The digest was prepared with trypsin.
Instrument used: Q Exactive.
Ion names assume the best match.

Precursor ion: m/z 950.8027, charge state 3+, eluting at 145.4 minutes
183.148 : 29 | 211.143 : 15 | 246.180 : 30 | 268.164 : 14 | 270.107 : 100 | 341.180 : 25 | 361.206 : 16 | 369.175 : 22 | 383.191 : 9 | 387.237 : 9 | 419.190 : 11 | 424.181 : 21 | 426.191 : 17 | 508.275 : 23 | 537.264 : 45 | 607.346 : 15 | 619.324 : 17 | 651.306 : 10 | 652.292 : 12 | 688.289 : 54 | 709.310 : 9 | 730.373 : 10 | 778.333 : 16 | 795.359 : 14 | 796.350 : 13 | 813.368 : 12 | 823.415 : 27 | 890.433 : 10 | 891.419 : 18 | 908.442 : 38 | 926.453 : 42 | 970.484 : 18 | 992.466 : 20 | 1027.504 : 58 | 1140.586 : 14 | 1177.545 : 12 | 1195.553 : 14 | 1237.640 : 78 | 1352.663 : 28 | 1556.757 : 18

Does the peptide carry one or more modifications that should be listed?
No modifications to list.

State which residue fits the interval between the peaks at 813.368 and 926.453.
Difference 113.085, in line with leucine or isoleucine (L/I) (residue mass 113.084).

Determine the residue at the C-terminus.
Lysine [K].

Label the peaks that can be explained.
y2 246.180 | y3 361.206 | y4 508.275 | y5 607.346 | y7 823.415 | y8 970.484 | y9 1027.504 | y10 1140.586 | y11 1237.640 | y11 2+ 619.324 | y12 1352.663 | y14 1556.757 | b8 813.368 | b9 926.453 | b12 1195.553 | b4-NH3 424.181 | b5-NH3 537.264 | b6-H2O 651.306 | b6-NH3 652.292 | b7-NH3 709.310 | b8-H2O 795.359 | b8-NH3 796.350 | b9-H2O 908.442 | b12-H2O 1177.545 | int(LP-CO) 183.148 | int(LP) 211.143 | int(LPG) 268.164 | int(PGD) 270.107 | int(PGDV) 369.175 | int(LPGD) 383.191 | int(DVGF) 419.190

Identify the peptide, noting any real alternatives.
QPTNLDGSLPGDVGFDPLGFSEVFDVK - almost certain, 99%

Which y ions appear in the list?
y2, y3, y4, y5, y7, y8, y9, y10, y11, y12 and y14.

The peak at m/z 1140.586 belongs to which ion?
m/z 1140.586 = y10; the last 10 residues (LGFSEVFDVK), charge 1+.